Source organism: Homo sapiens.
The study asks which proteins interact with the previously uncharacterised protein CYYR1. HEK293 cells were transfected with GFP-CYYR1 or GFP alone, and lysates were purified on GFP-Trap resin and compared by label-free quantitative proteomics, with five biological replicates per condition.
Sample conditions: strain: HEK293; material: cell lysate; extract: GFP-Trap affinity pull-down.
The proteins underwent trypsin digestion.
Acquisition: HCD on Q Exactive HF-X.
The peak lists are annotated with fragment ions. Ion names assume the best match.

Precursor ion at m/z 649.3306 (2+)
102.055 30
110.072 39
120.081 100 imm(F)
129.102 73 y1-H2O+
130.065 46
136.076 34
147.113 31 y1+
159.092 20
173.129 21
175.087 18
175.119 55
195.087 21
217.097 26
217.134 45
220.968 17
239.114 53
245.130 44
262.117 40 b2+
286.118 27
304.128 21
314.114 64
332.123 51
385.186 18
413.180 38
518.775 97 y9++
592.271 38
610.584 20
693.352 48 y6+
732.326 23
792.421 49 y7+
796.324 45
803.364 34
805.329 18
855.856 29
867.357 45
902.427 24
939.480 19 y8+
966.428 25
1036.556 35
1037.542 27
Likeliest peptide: FNPFVTSDRSK, probability 99%
Mods: none; Molecular formula: C58H88N16O18; Precursor mass error: +0.3 ppm; Explained intensity: 30%; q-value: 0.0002; Neutral mass: 1296.647 Da; Residues whose order the peaks leave open: F1-N2, T6-S10